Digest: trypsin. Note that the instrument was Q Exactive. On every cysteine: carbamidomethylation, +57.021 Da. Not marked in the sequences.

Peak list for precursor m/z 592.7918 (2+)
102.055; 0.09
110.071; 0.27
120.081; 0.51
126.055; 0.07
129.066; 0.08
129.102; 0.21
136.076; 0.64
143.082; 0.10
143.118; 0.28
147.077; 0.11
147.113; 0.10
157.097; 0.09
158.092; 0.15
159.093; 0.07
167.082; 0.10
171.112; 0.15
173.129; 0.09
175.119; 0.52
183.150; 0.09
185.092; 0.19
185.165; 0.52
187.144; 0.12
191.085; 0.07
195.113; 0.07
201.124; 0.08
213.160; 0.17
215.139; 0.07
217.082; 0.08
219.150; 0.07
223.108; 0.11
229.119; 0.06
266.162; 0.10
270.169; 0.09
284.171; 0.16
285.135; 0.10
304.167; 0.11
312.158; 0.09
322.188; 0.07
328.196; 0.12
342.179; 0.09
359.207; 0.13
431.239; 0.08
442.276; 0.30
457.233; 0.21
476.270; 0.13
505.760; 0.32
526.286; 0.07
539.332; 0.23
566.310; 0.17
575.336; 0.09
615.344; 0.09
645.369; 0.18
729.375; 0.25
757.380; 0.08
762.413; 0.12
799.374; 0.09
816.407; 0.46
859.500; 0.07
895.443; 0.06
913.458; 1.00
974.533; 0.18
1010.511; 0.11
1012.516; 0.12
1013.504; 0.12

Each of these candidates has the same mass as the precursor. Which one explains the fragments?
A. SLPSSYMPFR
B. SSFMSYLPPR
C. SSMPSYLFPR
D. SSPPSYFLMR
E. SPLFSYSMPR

Option: D; peptide: SSPPSYFLMR.

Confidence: firm
Ions assigned:
immonium F: 120.08
immonium Y: 136.08
a_2: 147.08
internal SP-CO: 157.10
y_1-NH3: 158.09
internal SP-H2O: 167.08
y_1: 175.12
internal SP: 185.09
internal PP: 195.11
y_7++: 457.23
y_8++: 505.76
y_4: 566.31
y_5: 729.38
y_6-NH3: 799.37
y_6: 816.41
y_7-H2O: 895.44
y_7: 913.46
y_8: 1010.51